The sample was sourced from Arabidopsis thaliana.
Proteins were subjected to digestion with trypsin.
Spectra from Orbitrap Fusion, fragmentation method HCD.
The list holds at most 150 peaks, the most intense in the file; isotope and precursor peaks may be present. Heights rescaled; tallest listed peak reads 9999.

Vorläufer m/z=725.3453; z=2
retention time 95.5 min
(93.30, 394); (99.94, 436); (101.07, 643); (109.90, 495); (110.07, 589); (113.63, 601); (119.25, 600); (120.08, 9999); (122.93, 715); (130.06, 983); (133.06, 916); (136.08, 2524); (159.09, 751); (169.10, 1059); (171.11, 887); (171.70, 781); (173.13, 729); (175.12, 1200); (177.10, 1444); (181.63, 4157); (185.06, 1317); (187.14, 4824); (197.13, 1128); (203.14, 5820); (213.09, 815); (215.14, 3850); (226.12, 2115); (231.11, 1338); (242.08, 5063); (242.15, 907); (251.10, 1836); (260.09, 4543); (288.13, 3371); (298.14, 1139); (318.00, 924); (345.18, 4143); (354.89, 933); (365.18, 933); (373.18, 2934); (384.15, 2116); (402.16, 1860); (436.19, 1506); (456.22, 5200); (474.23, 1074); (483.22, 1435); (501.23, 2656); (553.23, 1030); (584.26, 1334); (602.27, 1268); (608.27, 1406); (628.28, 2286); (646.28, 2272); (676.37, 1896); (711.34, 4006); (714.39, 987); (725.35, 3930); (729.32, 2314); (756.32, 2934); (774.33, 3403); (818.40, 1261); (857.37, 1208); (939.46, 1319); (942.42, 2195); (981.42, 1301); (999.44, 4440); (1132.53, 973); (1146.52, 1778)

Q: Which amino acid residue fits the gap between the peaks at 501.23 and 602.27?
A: Here the gap is 101.04, a match for threonine (T) with its residue mass of 101.05.

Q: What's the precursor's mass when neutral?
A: 1448.676 Da; that is (m/z − 1.00728) times 2.

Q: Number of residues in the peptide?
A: Residues: 15.

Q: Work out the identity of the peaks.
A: 101.07 immonium Q | 120.08 immonium F | 169.10 int(PA) | 171.11 int(GL) | 185.06 b2-H2O | 187.14 int(TL-CO) | 197.13 int(TL-H2O) | 203.14 y2 | 213.09 int(DP) | 215.14 int(TL) | 226.12 int(PAG) | 242.08 b3-H2O | 242.15 int(LQ) | 260.09 b3 | 373.18 b4 | 402.16 int(QTGD) | 474.23 int(PAGFT) | 483.22 b5-H2O | 501.23 b5 | 584.26 b6-H2O | 602.27 b6 | 676.37 y7 | 725.35 precursor²⁺ | 756.32 b8-H2O | 774.33 b8 | 942.42 b10 | 981.42 b11-H2O | 999.44 b11 | 1146.52 b12

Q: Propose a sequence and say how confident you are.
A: DSGLQTGDPAGFTLA
Confidence in the match: 0.99